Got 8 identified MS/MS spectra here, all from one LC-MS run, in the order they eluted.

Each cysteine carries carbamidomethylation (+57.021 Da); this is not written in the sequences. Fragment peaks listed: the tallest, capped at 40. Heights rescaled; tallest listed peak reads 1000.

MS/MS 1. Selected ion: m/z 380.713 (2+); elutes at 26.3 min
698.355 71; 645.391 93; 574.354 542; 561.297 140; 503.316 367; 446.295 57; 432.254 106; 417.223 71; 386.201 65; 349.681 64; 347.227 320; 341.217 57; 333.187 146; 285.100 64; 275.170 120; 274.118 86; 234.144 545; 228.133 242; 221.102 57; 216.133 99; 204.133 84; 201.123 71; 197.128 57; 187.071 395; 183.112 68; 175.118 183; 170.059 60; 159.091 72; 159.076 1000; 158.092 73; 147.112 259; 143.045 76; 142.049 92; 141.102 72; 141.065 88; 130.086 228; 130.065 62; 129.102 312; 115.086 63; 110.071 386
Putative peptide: N[Deamidated]AAGVISK
Confidence in the match: 99%
Alternative assignments: nothing close
Matched intensity: 66%
Order not fixed by the main ion series: none
Annotation: 129.102 y1-H2O, 130.086 y1-NH3, 147.112 y1, 159.076 a2, 183.112 internal IS-H2O, 187.071 b2, 201.123 internal IS, 216.133 y2-H2O, 228.133 internal AGV, 234.144 y2, 341.217 internal AGVI, 347.227 y3, 446.295 y4, 503.316 y5, 574.354 y6, 645.391 y7

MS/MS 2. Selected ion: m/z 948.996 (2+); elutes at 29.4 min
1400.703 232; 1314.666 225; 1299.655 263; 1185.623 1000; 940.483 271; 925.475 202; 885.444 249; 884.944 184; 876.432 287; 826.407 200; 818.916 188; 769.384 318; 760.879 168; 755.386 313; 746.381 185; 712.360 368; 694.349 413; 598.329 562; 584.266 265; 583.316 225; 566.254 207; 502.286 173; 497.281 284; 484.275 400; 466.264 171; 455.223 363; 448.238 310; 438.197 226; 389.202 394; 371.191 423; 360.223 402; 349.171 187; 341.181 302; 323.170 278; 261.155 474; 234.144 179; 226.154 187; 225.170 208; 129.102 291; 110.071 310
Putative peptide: KPDNKEPVLYDTHVNK
Confidence in the match: 99%
Alternative assignments: nothing close
Matched intensity: 68%
Order not fixed by the main ion series: P7-D11, N15-K16
Annotation: 110.071 Imm-H, 129.102 y1-H2O, 226.154 b2, 261.155 y2, 323.170 b3-H2O, 341.181 b3, 360.223 y3, 438.197 b4-NH3, 455.223 b4, 497.281 y4, 502.286 b9-H2O++, 583.316 b5, 584.266 internal PDNKE, 598.329 y5, 694.349 b6-H2O, 712.360 b6, 769.384 b13++, 818.916 b14++, 884.944 y15++, 885.444 y15++ 13C, 940.483 prec-NH3++, 1185.623 y10, 1299.655 b11, 1314.666 y11, 1400.703 b12

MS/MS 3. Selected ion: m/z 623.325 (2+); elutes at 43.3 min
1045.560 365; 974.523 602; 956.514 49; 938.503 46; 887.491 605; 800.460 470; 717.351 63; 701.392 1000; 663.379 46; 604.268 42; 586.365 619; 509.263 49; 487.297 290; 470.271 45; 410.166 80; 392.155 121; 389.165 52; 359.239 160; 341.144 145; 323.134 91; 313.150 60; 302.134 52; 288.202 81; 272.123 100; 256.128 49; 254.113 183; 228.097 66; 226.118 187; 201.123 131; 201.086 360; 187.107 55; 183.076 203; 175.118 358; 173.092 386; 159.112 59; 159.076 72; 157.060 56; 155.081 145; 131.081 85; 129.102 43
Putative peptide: EAASSVDVQALR
Confidence in the match: 99%
Alternative assignments: nothing close
Matched intensity: 83%
Order not fixed by the main ion series: E1-A2
Annotation: 131.081 internal AS-CO, 159.076 internal AS, 159.112 internal SV-CO, 173.092 a2, 175.118 y1, 183.076 b2-H2O, 187.107 internal SV, 201.086 b2, 254.113 b3-H2O, 272.123 b3, 288.202 y2, 302.134 internal SVD, 341.144 b4-H2O, 359.239 y3, 389.165 internal SSVD, 470.271 y4-NH3, 487.297 y4, 586.365 y5, 701.392 y6, 800.460 y7, 887.491 y8, 956.514 y9-H2O, 974.523 y9, 1045.560 y10

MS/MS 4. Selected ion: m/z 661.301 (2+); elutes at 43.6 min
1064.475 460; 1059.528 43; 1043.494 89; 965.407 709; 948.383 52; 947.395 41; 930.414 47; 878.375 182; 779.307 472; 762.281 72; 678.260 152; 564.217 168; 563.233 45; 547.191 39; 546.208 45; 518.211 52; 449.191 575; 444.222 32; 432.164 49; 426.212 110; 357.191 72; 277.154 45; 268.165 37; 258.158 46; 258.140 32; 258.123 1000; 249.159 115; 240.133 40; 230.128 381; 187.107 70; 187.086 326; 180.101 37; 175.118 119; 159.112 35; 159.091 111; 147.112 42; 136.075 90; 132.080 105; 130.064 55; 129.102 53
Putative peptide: AWVSVTNN[Deamidated]CNR
Confidence in the match: 95%
Alternative assignments: nothing close
Matched intensity: 79%
Order not fixed by the main ion series: A1-W2, C9-N10
Annotation: 159.091 Imm-W, 159.112 internal VS-CO, 175.118 y1, 187.107 internal VS, 230.128 a2, 258.123 b2, 357.191 b3, 426.212 b4-H2O, 432.164 y3-NH3, 444.222 b4, 449.191 y3, 546.208 y4-H2O, 547.191 y4-NH3, 564.217 y4, 678.260 y5, 762.281 y6-NH3, 779.307 y6, 878.375 y7, 947.395 y8-H2O, 948.383 y8-NH3, 965.407 y8, 1064.475 y9

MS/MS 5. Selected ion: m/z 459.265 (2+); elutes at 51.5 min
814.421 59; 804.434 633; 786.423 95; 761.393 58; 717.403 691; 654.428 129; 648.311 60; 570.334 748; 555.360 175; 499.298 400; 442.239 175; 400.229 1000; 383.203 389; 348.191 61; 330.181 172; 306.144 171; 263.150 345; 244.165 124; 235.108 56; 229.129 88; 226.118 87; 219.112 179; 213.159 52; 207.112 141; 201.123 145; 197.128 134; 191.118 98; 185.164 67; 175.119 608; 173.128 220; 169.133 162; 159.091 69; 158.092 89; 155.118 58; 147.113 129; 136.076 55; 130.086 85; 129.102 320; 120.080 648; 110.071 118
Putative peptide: LSFAVPQR
Confidence in the match: 99%
Alternative assignments: nothing close
Matched intensity: 76%
Order not fixed by the main ion series: P6-Q7
Annotation: 120.080 Imm-F, 158.092 y1-NH3, 169.133 internal VP-CO, 173.128 a2, 175.119 y1, 191.118 internal FA-CO, 197.128 internal VP, 201.123 b2, 207.112 internal SF-CO, 219.112 internal FA, 226.118 internal PQ, 235.108 internal SF, 306.144 internal SFA, 330.181 b3-H2O, 348.191 b3, 383.203 y3-NH3, 400.229 y3, 499.298 y4, 570.334 y5, 717.403 y6, 786.423 y7-H2O, 804.434 y7

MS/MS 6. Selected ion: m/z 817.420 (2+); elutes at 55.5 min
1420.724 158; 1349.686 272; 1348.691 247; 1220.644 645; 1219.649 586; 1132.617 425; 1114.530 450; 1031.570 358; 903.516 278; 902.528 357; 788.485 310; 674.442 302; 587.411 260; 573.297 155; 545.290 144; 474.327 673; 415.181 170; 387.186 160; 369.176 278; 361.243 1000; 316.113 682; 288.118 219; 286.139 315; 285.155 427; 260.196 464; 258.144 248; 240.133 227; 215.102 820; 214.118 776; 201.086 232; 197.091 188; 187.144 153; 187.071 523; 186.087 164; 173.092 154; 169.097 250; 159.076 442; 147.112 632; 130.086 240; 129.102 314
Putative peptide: VN[Deamidated]AESTENNSLLTIK
Confidence in the match: 98%
Alternative assignments: nothing close
Matched intensity: 76%
Order not fixed by the main ion series: V1-N2
Annotation: 129.102 y1-H2O, 130.086 y1-NH3, 147.112 y1, 159.076 internal N[Deamidated]A-CO, 173.092 internal AE-CO, 187.071 internal N[Deamidated]A, 197.091 b2-H2O, 201.086 internal AE, 215.102 b2, 258.144 a3, 260.196 y2, 286.139 b3, 288.118 internal AES, 316.113 internal N[Deamidated]AE, 361.243 y3, 387.186 a4, 415.181 b4, 474.327 y4, 587.411 y5, 674.442 y6, 788.485 y7, 902.528 y8, 1031.570 y9, 1132.617 y10, 1219.649 y11, 1220.644 y11 13C, 1348.691 y12, 1349.686 y12 13C

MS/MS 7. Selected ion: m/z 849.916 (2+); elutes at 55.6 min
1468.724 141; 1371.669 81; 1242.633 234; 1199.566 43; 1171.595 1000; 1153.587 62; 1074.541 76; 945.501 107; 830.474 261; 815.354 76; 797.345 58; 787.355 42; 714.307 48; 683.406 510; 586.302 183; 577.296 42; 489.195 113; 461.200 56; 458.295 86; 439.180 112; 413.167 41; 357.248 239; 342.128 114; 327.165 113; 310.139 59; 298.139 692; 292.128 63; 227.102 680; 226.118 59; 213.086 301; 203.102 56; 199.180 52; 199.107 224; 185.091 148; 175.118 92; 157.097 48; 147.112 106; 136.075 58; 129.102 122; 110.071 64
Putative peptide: [Acetyl]-STPEAPEDFPQTPLK
Confidence in the match: 99%
Alternative assignments: nothing close
Matched intensity: 88%
Order not fixed by the main ion series: S1-T2, P10-Q11, P13-L14
Annotation: 129.102 y1-H2O, 147.112 y1, 199.107 internal TP, 203.102 a2, 213.086 b2-H2O, 226.118 internal PQ, 227.102 internal PE, 298.139 internal PEA, 310.139 b3-H2O, 327.165 internal PQT, 342.128 internal PED, 357.248 y3, 413.167 internal APED, 439.180 b4-H2O, 458.295 y4, 489.195 internal PEDF, 577.296 y10-H2O++, 586.302 y10++, 683.406 y6, 714.307 internal PEDFPQ, 830.474 y7, 945.501 y8, 1074.541 y9, 1153.587 y10-H2O, 1171.595 y10, 1242.633 y11, 1371.669 y12, 1468.724 y13

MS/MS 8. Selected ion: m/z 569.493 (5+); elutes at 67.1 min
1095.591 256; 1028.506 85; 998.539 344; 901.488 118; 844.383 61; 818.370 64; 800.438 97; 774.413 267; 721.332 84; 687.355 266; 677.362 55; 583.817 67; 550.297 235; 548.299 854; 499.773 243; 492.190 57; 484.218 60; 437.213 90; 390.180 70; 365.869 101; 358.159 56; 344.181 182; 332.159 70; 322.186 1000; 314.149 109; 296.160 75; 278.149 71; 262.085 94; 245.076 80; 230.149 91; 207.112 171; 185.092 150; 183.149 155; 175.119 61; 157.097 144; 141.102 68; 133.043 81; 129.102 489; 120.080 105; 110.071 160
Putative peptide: PSFCTKPITCKDELAPPTLHLDFR
Confidence in the match: 99%
Alternative assignments: nothing close
Matched intensity: 79%
Order not fixed by the main ion series: P1-S2, T5-K6, P7-L14
Annotation: 110.071 Imm-H, 120.080 Imm-F, 133.043 Imm-C(cam), 157.097 a2, 175.119 y1, 185.092 b2, 230.149 internal TK, 245.076 internal DE, 262.085 internal CT, 278.149 internal PPT-H2O, 296.160 internal PPT, 314.149 b3-H2O, 322.186 y2, 332.159 b3, 344.181 y5++, 358.159 internal DEL, 365.869 y9+++, 390.180 internal CTK, 437.213 y3, 492.190 b4, 499.773 y8++, 548.299 y9++, 550.297 y4, 583.817 y10++, 677.362 internal PTLHLD, 687.355 y5, 721.332 b6, 800.438 y6, 901.488 y7, 998.539 y8, 1095.591 y9

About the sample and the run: organism=Homo sapiens. Sample conditions: clinical group: histologically normal; time: adult; material: heart; extract: SDS-PAGE gel protein fractionation; method: gel fractionation, LTQ Orbitrap Elite; fraction: 03. The digestion used trypsin. Fragmented using HCD.